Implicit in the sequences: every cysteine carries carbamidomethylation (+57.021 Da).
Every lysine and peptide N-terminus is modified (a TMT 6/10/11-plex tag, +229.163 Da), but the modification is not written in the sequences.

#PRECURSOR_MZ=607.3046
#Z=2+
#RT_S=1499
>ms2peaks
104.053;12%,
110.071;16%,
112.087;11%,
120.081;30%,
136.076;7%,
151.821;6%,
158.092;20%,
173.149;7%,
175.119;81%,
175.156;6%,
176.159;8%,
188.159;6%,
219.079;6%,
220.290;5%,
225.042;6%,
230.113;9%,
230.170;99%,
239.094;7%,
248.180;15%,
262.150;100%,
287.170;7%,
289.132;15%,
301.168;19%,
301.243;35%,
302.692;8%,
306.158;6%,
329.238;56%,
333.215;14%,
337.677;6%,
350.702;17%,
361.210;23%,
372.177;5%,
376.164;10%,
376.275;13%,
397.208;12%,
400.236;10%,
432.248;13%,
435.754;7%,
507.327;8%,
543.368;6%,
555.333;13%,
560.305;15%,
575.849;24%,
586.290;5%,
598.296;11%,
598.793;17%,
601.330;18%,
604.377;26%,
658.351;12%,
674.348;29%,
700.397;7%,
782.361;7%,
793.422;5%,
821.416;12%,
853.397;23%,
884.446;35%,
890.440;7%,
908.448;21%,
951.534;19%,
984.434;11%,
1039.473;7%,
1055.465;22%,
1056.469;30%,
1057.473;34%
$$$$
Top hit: MAQNFSMR
P(correct): 0.99
Chemical formula: C48[13C]4H85N14[15N]O14S2
Bonds covered: 7 of 7
Source protein: DNA gyrase subunit A (gyrA, A0A6P1ZJT4)
Order not shown by the fragments: none
Matched peaks: y(1) (175.119), y(2) (306.158), y(6) (782.361), y(7) (853.397), b(1) (361.210), b(2) (432.248), b(3) (560.305), b(4) (674.348), b(5) (821.416), b(6) (908.448), y(1)-NH3 (158.092), y(2)-NH3 (289.132), y(3)-NH3 (376.164), b(6)-H2O (890.440), a(1) (333.215), a(5) (793.422), p-H2O++ (598.296), p-NH3++ (598.793), imm M (104.053), imm R-NH3 (112.087), imm F (120.081), whole tag (230.170)
Probable co-eluting peptide: VPEPALDSR [z=2] - y(2) (262.150), b(3) (555.333), y(6) (658.351), y(8) (884.446), b(7) (951.534)

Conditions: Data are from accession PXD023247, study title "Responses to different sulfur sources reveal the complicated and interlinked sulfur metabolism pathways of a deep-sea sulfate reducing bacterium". Derived from Oceanidesulfovibrio marinus. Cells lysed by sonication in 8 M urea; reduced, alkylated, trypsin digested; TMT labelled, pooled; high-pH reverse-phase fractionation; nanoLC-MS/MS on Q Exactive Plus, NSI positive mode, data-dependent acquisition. The sample was digested using trypsin. Acquisition details: instrument Q Exactive Plus, fragmentation HCD.